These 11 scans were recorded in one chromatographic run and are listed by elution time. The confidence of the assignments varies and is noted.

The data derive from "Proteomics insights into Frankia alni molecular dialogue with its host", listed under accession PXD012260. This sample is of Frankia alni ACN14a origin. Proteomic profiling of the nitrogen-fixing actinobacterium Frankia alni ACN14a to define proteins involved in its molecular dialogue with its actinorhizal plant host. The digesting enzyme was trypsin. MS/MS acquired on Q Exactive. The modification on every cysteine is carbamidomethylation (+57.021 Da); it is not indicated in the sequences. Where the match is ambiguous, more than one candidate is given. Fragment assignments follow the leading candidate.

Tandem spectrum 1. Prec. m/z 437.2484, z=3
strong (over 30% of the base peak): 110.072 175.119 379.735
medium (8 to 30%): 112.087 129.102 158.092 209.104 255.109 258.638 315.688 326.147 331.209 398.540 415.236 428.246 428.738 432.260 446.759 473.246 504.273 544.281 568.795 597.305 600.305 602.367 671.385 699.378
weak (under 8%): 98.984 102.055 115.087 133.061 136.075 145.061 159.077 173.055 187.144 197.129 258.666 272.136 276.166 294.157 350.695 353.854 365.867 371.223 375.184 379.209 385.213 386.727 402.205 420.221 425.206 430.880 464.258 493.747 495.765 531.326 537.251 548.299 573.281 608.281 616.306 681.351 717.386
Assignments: 175.119 -> y1 | 110.072 -> immonium H | 428.738 -> y7++ | 158.092 -> y1-NH3 | 112.087 -> immonium R-NH3 | 548.299 -> y10++ | 197.129 -> b2-H2O | 187.144 -> a2 | 464.258 -> y8++ | 420.221 -> y7-NH3++ | 365.867 -> y10+++
Proposed sequence: TLPAAGHPRPHR
Confidence in the match: 40%

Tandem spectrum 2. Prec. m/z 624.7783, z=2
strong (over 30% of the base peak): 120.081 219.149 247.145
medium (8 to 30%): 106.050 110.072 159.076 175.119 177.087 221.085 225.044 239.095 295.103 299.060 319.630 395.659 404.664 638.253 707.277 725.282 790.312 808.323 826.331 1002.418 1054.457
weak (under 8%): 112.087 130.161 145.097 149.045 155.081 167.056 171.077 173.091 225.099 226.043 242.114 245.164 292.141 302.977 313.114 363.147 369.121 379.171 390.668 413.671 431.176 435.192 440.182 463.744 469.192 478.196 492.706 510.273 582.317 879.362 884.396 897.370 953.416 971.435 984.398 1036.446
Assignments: 219.149 -> a2 | 120.081 -> immonium F | 247.145 -> b2 | 177.087 -> y2 | 1002.418 -> y11 | 106.050 -> y1 | 110.072 -> immonium H | 1054.457 -> b11-H2O | 159.076 -> y2-H2O | 292.141 -> PGH internal | 984.398 -> y11-H2O | 492.706 -> y11-H2O++ | 173.091 -> TA internal | 145.097 -> TA-CO internal | 953.416 -> b10-H2O | 971.435 -> b10 | 155.081 -> PG internal | 884.396 -> b9 | 225.099 -> HS internal
Proposed sequence: VFPGHSSGDSTAS
Confidence in the match: 80%

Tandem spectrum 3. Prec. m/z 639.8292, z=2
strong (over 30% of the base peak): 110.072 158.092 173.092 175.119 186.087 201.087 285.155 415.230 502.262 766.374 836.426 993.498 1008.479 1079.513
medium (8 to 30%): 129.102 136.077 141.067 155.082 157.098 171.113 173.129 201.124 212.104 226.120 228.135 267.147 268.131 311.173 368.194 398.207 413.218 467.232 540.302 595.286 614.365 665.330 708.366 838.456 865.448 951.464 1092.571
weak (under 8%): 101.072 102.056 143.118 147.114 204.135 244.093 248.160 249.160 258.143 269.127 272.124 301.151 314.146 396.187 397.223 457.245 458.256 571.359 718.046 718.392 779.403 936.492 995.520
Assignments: -
Proposed sequence: unknown

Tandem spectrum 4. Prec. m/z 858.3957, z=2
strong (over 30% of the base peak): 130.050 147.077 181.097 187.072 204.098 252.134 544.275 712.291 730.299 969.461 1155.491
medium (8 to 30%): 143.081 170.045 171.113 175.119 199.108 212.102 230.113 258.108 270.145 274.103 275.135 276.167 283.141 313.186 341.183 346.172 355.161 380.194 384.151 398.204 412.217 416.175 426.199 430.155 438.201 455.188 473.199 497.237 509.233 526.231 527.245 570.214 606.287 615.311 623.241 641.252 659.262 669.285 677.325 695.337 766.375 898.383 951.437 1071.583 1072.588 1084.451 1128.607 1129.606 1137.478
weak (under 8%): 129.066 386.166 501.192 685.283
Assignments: -
Proposed sequence: no reliable match

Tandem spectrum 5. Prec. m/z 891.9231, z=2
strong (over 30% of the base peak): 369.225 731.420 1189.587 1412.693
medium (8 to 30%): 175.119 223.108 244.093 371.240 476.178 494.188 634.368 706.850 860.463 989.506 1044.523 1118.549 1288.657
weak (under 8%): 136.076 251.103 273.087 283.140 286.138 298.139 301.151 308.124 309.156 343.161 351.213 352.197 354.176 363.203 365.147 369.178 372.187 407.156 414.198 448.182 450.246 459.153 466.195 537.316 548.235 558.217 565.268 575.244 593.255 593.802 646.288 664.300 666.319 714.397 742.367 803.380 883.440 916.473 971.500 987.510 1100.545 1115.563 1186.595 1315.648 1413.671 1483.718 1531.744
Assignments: 731.420 -> y7 | 1189.587 -> y11 | 369.225 -> y3 | 1118.549 -> y10 | 989.506 -> y9 | 860.463 -> y8 | 223.108 -> a2 | 1288.657 -> y12 | 634.368 -> y6 | 476.178 -> b5-H2O | 175.119 -> y1 | 244.093 -> GGE internal | 494.188 -> b5 | 363.203 -> PPPA internal | 537.316 -> y5 | 575.244 -> b6-H2O | 343.161 -> GGEV internal | 251.103 -> b2 | 593.255 -> b6 | 1531.744 -> y15 | 136.076 -> immonium Y | 352.197 -> y3-NH3 | 714.397 -> y7-NH3 | 466.195 -> a5 | 407.156 -> YGGE internal | 1100.545 -> y10-H2O | 646.288 -> b7-H2O | 365.147 -> b4 | 286.138 -> GEV internal | 308.124 -> b3 | 664.300 -> b7 | 971.500 -> y9-H2O | 351.213 -> y3-H2O
Proposed sequence: SYGGEVAEEEPPPAPPR picked at isotope +1
Confidence in the match: 90%
Calculated mass: 1780.8268 Da

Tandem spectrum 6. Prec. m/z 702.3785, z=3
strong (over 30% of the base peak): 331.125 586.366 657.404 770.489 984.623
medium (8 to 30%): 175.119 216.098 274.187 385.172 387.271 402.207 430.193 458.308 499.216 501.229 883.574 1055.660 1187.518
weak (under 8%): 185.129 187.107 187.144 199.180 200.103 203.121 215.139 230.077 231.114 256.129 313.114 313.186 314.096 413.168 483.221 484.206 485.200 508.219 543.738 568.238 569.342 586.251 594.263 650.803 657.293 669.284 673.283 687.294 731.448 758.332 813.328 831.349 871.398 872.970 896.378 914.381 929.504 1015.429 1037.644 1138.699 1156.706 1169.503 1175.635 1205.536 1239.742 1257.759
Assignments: -
Proposed sequence: not identified

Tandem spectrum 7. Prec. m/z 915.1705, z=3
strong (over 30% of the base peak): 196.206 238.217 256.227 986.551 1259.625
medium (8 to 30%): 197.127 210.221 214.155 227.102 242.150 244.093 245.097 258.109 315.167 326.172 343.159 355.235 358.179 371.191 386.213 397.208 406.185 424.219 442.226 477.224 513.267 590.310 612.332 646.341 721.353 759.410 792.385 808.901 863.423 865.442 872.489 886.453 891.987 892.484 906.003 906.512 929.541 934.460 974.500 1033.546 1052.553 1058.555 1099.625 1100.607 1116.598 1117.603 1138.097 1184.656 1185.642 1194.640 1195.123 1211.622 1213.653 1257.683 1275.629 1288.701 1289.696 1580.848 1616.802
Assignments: -
Proposed sequence: no reliable match

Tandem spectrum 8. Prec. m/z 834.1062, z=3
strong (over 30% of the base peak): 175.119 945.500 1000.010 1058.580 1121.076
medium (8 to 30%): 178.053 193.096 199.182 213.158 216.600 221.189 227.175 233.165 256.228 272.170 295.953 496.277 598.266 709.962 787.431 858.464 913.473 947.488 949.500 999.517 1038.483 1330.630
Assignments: -
Proposed sequence: not identified

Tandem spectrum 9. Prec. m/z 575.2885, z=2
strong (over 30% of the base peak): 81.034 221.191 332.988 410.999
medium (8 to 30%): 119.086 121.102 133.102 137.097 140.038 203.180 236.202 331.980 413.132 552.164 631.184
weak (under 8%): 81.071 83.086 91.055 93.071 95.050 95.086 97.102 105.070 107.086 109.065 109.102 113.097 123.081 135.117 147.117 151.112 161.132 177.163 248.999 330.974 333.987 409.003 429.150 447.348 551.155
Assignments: -
Proposed sequence: no reliable match

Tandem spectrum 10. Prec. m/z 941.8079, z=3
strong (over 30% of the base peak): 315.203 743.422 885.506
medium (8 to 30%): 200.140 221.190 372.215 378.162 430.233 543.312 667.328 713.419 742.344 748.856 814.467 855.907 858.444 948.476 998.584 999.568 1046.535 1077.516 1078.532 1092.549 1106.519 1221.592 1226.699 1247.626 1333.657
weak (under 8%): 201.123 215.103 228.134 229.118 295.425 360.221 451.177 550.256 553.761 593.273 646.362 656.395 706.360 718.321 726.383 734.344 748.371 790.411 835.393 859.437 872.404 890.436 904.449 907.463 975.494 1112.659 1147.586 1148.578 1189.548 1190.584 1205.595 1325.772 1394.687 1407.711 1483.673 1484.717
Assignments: 1247.626 -> y11 | 948.476 -> y8 | 1077.516 -> y9 | 835.393 -> y7 | 1205.595 -> y22++ | 1394.687 -> y12 | 748.371 -> y13++ | 1190.584 -> y10 | 706.360 -> y6 | 593.273 -> y5
Proposed sequence: VGKEGVVTVEESNTFGLELELTEGMR
Confidence in the match: 90%
Calculated mass: 2822.4008 Da

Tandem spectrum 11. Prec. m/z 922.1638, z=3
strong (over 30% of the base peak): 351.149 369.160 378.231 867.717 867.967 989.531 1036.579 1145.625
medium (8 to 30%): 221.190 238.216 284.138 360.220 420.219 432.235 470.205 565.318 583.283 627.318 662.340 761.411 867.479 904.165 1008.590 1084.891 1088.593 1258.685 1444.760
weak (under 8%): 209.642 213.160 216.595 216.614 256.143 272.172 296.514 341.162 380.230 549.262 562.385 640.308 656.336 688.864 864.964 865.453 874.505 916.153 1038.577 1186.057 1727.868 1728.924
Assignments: -
Proposed sequence: none found